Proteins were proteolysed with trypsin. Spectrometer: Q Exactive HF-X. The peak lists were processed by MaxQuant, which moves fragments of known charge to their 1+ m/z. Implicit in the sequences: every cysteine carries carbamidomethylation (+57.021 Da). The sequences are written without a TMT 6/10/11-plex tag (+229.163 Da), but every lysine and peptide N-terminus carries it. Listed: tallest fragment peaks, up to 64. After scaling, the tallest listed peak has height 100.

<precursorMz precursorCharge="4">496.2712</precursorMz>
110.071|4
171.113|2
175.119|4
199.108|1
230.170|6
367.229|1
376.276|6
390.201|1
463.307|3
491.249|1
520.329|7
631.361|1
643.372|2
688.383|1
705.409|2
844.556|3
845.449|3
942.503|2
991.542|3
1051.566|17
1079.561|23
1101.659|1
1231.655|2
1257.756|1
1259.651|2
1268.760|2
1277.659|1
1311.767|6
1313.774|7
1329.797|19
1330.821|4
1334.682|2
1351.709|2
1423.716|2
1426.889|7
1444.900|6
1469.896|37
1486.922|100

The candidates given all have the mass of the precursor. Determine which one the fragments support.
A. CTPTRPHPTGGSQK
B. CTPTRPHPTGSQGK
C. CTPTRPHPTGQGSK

CTPTRPHPTGQGSK, labeled C. Matched ions (b and y): 9 for A, 9 for B and 11 for C.

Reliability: 0.99
Assigned peaks: y1 at 376.276, y2 at 463.307, y3 at 520.329, y5 at 705.409, b1 at 390.201, b2 at 491.249, b5 at 845.449, b6 at 942.503, b7 at 1079.561, b9 at 1277.659, b10 at 1334.682, y4-NH3 at 631.361, y5-NH3 at 688.383, b9-H2O at 1259.651, a7 at 1051.566, Imm-H at 110.071, whole tag at 230.170